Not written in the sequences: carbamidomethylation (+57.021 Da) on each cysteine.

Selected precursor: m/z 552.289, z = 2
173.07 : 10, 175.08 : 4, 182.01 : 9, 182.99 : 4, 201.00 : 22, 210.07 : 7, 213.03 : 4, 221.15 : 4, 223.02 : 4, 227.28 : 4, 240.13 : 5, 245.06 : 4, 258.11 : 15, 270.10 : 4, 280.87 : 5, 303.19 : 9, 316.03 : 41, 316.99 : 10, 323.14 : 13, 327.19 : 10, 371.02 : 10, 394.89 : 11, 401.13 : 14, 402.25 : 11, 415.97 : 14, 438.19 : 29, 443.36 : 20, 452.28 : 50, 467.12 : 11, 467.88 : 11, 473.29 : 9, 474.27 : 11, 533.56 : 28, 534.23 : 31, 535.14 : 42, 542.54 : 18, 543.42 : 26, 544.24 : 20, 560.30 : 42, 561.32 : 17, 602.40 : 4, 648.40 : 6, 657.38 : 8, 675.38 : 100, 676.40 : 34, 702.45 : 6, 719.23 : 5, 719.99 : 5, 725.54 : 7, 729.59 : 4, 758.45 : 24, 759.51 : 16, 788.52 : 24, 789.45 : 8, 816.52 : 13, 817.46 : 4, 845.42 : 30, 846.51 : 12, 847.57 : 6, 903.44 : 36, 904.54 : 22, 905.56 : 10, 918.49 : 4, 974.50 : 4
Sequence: AEDIDSAVKR
Confidence in the match: 99%
Mods: none; Molecular formula: C45H78N14O18; Theoretical neutral mass: 1102.5619 Da; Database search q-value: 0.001; Precursor neutral mass: 1102.563 Da
Matched peaks: 173.07 (a2+), 175.08 (y1+), 201.00 (b2+), 280.87 (y5++), 303.19 (y2+), 316.03 (b3+), 394.89 (y7++), 401.13 (a4+), 402.25 (y3+), 452.28 (y8++), 473.29 (y4+), 543.42 (precursor-H2O++), 560.30 (y5+), 561.32 (y5+ iso1), 675.38 (y6+), 676.40 (y6+ iso1), 788.52 (y7+), 789.45 (y7+ iso1), 903.44 (y8+), 904.54 (y8+ iso1)

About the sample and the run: Species of origin: Populus tremula x Populus alba. The sample: strain: INRA 717-1B4; material: leaf; extract: chitin bead affinity pull-down, SDS-PAGE gel slice in-gel tryptic digest. Proteins were cut into peptides with trypsin. The measurements were made on LTQ Orbitrap Velos. Fragments were measured at unit resolution, so match them within 0.5 m/z.